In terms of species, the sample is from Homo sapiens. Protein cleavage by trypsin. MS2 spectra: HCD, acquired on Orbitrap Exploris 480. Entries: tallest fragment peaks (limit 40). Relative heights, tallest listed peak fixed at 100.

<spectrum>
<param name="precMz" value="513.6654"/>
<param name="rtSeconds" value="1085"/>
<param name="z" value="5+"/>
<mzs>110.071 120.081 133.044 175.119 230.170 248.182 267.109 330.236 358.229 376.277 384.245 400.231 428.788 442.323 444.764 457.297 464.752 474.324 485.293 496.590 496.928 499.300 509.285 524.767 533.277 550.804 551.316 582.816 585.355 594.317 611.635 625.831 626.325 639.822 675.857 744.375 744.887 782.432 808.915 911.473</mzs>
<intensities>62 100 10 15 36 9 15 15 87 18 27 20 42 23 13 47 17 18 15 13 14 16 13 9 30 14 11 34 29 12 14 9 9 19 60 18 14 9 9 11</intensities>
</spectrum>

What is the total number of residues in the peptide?
19 residues.

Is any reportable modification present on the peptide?
Yep: a TMT 6/10/11-plex tag on the N-terminus.

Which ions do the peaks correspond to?
y1 at 175.12, y4 at 499.30, y7++ at 400.23, y8++ at 464.75, y9++ at 533.28, y10++ at 582.82, y11++ at 675.86, y12++ at 744.38, y12+++ at 496.59, y13++ at 808.92, y15+++ at 611.64, b1 at 358.23, b2 at 457.30, b3 at 585.36, y7-NH3 at 782.43, y8-NH3 at 911.47, y9-NH3++ at 524.77, a1 at 330.24, internal EH at 267.11, Imm-H at 110.07, Imm-F at 120.08, intact tag at 230.17, y12+++ M+1 at 496.93

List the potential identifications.
[+229.1629]-QVQFSEEHWVHESGRPVQR
Assignment confidence: 99%

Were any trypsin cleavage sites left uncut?
None.

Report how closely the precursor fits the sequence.
Calculated m/z: 513.6649; error: +0.9 ppm.

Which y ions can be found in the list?
y1, y4, y7, y8, y9, y10, y11, y12, y13 and y15.